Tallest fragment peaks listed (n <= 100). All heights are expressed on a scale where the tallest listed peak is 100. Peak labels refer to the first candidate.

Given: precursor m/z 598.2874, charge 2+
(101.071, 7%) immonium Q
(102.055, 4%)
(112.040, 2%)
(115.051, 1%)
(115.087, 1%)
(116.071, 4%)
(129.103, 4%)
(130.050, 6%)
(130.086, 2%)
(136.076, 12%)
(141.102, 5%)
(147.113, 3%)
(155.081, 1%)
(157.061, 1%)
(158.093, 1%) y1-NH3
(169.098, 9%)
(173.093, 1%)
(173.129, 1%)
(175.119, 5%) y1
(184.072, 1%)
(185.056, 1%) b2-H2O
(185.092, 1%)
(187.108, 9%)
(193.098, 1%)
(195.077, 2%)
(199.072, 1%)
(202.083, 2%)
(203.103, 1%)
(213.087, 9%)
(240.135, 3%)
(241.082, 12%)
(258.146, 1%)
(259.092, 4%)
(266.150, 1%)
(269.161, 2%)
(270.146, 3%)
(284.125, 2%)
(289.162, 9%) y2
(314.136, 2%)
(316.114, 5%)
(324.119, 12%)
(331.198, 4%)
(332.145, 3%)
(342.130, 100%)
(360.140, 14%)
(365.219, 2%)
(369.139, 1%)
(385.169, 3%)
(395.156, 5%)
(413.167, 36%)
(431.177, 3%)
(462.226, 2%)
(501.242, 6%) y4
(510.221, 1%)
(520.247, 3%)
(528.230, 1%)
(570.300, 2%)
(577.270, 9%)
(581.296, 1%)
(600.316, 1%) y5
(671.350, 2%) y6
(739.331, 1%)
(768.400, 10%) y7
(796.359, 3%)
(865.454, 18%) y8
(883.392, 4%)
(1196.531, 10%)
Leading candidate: DSQPPAVPDNR [90%]
Mods: none | Chemical formula: C49H78N16O19 | Intensity explained: 15% | Bond coverage: 7 of 10 | Protein: Pericentriolar material 1 protein (PCM1, Q15154) | Protein positions: 355-365 | Taxon: Homo sapiens | Precursor neutral mass: 1194.560 Da | Residues the ladder does not order: D1-Q3, P8-D9

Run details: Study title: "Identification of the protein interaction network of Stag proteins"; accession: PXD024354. Source organism: Homo sapiens. Recorded for this sample: strain: HCT116 RAD21-mAID-mClover OsTIR1; material: chromatin-bound protein immunoprecipitate. Cleavage enzyme: trypsin. Run on Q Exactive. Peaks come from MaxQuant's processed lists, in which most multiply charged fragments are given as 1+.